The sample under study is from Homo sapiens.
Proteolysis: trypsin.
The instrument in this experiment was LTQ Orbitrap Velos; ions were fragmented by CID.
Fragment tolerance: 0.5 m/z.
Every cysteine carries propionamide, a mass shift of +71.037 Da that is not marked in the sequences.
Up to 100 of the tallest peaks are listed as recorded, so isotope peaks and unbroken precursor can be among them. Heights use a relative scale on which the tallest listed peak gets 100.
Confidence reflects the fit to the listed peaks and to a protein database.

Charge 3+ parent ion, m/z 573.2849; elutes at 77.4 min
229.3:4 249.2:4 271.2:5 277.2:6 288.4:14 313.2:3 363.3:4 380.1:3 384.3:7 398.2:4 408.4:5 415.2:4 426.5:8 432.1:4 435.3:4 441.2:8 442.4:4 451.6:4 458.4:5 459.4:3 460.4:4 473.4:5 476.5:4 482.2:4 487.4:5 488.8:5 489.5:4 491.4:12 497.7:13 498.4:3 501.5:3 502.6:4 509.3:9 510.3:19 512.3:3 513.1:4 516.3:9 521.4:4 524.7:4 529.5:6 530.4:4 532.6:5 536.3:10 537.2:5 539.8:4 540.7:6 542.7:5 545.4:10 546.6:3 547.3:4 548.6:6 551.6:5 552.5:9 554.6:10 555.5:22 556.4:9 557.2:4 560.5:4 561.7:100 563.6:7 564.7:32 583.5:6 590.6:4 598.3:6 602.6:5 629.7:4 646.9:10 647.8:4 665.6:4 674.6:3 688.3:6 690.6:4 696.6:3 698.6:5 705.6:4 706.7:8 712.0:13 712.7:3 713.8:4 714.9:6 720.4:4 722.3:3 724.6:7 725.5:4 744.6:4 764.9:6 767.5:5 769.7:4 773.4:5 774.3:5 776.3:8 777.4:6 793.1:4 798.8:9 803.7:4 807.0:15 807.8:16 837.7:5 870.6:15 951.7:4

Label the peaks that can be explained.
807.0 b15 2+, 491.4 y4, 554.6 b6 or y9 2+, 646.9 y11 2+, 426.5 b5, 724.6 b8, 767.5 y6, 837.7 b9, 725.5 b8 13C, 951.7 b10

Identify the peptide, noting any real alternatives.
GDGPVQGIINFEQKES
Conf.: very strong